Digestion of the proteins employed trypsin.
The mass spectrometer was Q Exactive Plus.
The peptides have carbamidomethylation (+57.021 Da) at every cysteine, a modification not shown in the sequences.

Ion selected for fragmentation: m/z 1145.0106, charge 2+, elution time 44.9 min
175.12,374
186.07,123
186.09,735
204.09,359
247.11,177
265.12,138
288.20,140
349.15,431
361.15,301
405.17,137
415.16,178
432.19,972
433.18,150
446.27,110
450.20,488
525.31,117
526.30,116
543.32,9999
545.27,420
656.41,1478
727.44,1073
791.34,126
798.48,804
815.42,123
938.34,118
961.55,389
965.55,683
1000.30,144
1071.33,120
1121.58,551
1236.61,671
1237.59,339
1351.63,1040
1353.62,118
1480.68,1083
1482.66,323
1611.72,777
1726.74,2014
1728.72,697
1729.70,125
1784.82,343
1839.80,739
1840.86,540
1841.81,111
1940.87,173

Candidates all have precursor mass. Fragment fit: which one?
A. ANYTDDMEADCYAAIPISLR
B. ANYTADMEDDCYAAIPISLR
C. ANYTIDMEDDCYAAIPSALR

C fits best.

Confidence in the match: high
Ion assignments: 175.12 [y(1)], 186.09 [b(2)], 247.11 [YT-H2O internal], 265.12 [YT internal], 288.20 [y(2)], 349.15 [b(3)], 432.19 [b(4)-H2O], 446.27 [y(4)], 450.20 [b(4)], 525.31 [y(5)-H2O], 526.30 [y(5)-NH3], 543.32 [y(5)], 545.27 [b(5)-H2O], 656.41 [y(6)], 727.44 [y(7)], 791.34 [b(7)-H2O], 798.48 [y(8)], 961.55 [y(9)], 1121.58 [y(10)], 1236.61 [y(11)], 1351.63 [y(12)], 1480.68 [y(13)], 1611.72 [y(14)], 1726.74 [y(15)], 1940.87 [y(17)]